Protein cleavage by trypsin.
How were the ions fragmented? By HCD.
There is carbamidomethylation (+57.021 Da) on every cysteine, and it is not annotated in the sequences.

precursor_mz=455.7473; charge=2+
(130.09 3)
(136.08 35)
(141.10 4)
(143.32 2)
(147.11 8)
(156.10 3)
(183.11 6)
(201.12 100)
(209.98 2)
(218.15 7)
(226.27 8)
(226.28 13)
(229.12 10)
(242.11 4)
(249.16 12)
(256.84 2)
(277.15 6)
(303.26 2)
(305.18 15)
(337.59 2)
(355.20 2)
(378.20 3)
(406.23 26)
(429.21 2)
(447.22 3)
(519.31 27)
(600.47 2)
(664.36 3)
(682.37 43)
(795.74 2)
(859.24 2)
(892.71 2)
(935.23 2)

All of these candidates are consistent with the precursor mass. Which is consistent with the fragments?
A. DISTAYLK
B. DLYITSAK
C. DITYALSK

B
b and y ions matched: 3 for A, 7 for B and 3 for C.

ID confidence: 99%
Interpreted peaks: 130.09: y1-NH3, 136.08: Imm-Y, 147.11: y1, 201.12: a2, 218.15: y2, 229.12: b2, 249.16: internal LY-CO, 277.15: internal LY, 305.18: y3, 378.20: internal YIT, 406.23: y4, 519.31: y5, 664.36: y6-H2O, 682.37: y6